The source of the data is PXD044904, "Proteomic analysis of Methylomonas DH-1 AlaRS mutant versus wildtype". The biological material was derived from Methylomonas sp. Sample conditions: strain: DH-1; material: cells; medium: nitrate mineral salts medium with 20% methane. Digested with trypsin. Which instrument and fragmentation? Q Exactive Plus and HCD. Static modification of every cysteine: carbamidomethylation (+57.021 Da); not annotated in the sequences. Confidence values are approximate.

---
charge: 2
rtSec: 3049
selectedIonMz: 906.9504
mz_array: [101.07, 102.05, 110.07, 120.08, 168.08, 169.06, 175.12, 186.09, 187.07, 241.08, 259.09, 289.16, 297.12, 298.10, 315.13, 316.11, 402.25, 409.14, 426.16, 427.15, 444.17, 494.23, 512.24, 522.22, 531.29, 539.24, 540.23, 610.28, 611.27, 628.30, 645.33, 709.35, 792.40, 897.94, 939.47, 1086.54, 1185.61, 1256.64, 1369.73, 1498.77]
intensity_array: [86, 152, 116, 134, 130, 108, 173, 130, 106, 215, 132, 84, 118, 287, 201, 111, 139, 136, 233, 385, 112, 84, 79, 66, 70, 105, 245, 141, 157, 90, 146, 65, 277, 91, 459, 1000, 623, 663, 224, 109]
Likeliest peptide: QGEELAVFFFNEINR
Confidence in the match: 99%
Next best: none
Mods: none
Molecular formula: C83H121N21O25
Theoretical neutral mass: 1811.8842 Da
Bond coverage: 13 of 14
Precursor neutral mass: 1811.886 Da
Residues whose order the peaks leave open: Q1-G2
Peaks accounted for:
  101.07 a1+
  102.05 immonium E
  120.08 immonium F
  168.08 b2-H2O+
  169.06 b2-NH3+
  175.12 y1+
  186.09 b2+
  187.07 int. GE
  241.08 int. EE-H2O
  259.09 int. EE
  289.16 y2+
  297.12 b3-H2O+
  298.10 b3-NH3+
  315.13 b3+
  316.11 int. GEE
  402.25 y3+
  426.16 b4-H2O+
  427.15 b4-NH3+
  444.17 b4+
  531.29 y4+
  539.24 b5-H2O+
  540.23 b5-NH3+
  610.28 b6-H2O+
  611.27 b6-NH3+
  645.33 y5+
  709.35 b7-H2O+
  792.40 y6+
  897.94 parent-H2O++
  939.47 y7+
  1086.54 y8+
  1185.61 y9+
  1256.64 y10+
  1369.73 y11+
  1498.77 y12+